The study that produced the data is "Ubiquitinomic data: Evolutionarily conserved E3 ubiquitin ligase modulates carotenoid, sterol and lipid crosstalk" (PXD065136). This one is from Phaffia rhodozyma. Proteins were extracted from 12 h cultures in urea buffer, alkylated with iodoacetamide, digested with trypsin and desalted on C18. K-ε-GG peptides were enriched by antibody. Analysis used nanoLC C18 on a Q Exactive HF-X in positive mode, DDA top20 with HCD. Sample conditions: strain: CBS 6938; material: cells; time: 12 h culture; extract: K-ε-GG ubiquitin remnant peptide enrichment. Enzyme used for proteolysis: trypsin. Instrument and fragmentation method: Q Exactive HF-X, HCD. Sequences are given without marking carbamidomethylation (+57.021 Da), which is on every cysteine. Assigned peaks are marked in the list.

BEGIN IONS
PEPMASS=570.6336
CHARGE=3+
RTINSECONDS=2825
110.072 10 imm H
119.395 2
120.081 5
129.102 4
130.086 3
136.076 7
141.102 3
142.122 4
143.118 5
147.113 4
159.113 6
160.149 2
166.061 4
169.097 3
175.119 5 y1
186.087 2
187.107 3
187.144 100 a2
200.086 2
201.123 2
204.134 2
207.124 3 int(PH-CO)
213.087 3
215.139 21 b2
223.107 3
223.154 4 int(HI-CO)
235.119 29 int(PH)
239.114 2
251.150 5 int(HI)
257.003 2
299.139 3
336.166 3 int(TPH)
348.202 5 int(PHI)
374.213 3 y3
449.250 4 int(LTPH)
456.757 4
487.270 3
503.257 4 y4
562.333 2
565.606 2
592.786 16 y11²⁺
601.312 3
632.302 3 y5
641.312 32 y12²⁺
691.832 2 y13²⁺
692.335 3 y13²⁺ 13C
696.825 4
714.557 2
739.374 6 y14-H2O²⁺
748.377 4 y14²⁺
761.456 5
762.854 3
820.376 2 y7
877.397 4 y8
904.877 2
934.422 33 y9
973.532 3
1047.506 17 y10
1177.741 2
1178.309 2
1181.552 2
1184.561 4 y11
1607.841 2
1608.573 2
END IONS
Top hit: TILTPHIGGSTEEAQR
Match probability: 0.99
Other candidates: -
Formula: C72H120N22O26 | Mass error: +2.7 ppm | Cleavages seen: 12 of 15 | Protein: phosphoglycerate dehydrogenase (A0A0F7SJS4) | Taxon: Phaffia rhodozyma